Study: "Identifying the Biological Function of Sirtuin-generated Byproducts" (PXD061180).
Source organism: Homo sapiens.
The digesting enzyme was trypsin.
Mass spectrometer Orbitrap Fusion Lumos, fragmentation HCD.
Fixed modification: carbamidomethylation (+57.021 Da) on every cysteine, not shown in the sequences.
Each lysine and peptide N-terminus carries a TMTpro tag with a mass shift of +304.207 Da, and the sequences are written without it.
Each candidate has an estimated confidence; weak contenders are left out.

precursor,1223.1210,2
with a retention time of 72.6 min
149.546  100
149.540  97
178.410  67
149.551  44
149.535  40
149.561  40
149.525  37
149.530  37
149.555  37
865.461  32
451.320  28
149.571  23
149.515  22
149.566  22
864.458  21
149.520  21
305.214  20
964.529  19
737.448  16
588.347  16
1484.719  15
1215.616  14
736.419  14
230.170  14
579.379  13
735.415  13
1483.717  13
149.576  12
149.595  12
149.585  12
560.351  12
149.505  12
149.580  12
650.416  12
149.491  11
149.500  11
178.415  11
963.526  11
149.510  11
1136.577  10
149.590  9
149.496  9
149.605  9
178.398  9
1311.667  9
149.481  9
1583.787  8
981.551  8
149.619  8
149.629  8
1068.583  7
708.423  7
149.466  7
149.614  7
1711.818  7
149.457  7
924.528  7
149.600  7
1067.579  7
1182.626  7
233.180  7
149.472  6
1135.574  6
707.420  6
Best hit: PWFEVGDENSGWSAQK
Confidence in the match: fairly high, 90%
Competing matches: none
Chemical formula: C99[13C]14H163N23[15N]4O33
Monoisotopic mass: 2444.2258 Da
Intensity explained: 16%
Protein match: General vesicular transport factor p115 (USO1, O60763)
Protein positions: 261-276
Taxon: Homo sapiens
Order taken from the database: P1-W2, G6-D7, E8-N9, S10-W12
Fragment assignments:
305.214: intact tag
451.320: y1
560.351: a2
579.379: y2
588.347: b2
650.416: y3
707.420: a3
735.415: b3
737.448: y4
864.458: b4
963.526: b5
1067.579: y7
1068.583: y7 13C
1135.574: b7